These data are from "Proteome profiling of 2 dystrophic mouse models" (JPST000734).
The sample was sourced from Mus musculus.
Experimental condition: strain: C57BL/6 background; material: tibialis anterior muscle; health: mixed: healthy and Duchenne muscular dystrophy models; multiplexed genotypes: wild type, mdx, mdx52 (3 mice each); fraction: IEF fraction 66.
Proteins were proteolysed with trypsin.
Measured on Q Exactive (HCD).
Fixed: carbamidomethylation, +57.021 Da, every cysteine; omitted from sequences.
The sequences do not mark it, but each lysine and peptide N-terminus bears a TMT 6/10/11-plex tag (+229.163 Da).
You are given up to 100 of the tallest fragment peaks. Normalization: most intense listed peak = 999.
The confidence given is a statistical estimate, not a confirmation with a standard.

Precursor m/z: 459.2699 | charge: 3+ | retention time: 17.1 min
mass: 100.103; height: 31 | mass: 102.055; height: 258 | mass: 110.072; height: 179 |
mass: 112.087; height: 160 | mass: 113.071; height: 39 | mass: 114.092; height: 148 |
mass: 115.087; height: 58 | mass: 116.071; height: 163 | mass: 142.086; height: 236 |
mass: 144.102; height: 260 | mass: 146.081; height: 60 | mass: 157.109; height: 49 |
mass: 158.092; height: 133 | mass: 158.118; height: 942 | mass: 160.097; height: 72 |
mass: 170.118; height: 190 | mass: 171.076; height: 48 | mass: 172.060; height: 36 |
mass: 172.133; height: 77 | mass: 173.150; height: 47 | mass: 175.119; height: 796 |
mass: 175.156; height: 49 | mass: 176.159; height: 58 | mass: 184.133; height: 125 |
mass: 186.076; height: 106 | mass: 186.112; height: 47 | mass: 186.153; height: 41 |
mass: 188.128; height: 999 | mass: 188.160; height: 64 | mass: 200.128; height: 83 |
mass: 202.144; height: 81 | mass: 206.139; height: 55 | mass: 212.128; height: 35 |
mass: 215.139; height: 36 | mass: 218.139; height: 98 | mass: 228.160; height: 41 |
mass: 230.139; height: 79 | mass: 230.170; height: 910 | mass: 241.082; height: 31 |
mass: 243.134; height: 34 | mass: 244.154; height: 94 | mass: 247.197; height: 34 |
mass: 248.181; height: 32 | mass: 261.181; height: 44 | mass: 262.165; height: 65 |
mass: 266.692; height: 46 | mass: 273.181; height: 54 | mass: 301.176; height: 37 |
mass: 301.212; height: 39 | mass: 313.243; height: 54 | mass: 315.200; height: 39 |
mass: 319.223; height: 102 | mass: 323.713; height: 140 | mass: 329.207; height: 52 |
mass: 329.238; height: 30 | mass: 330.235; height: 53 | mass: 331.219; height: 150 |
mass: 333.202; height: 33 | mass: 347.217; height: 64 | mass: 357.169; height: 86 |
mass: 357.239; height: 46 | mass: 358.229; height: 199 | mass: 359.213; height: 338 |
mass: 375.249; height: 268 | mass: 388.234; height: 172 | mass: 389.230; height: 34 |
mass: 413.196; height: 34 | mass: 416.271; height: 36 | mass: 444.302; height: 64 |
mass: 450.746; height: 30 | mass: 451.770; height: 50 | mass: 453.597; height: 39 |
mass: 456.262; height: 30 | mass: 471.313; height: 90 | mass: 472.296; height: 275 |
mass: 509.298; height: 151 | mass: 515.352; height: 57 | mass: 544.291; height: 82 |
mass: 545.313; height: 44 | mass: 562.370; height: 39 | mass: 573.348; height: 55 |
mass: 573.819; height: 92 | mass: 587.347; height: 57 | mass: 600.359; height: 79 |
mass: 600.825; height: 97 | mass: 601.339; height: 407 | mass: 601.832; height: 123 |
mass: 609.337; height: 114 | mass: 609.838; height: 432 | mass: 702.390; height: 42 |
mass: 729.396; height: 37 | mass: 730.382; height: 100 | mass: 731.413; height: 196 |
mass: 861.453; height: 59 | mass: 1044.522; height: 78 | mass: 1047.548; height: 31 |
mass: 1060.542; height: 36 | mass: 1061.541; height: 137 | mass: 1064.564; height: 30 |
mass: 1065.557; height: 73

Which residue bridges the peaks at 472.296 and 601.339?
The interval measures 129.043 and matches glutamate (E), residue mass 129.043.

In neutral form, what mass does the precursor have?
Result 1374.788 Da; calc: (m/z − 1.00728) × 3.

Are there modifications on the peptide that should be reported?
No, nothing to report.

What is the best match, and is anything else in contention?
ELEENKR
Chance of being right: 0.85
Also possible: ELEEKNR, probability 0.10
More than one peptide fits the precursor and some of the fragments.

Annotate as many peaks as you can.
102.055 Imm-E
112.087 Imm-R-NH3
157.109 y1-H2O
158.092 y1-NH3
175.119 y1
230.170 cleaved tag
266.692 y2(2+)
315.200 y3-NH3(2+)
323.713 y3(2+)
331.219 a1
359.213 b1
388.234 y4(2+)
444.302 a2
453.597 precursor-NH3(3+)
472.296 b2
509.298 y6(2+)
515.352 y2-NH3
573.348 a3
601.339 b3
702.390 a4
730.382 b4

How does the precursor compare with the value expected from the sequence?
Since the calculated m/z is 459.2697, the error works out to +0.4 ppm.

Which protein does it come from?
Microfibrillar-associated protein 1A (Mfap1a, C0HKD8), residues 251 to 257.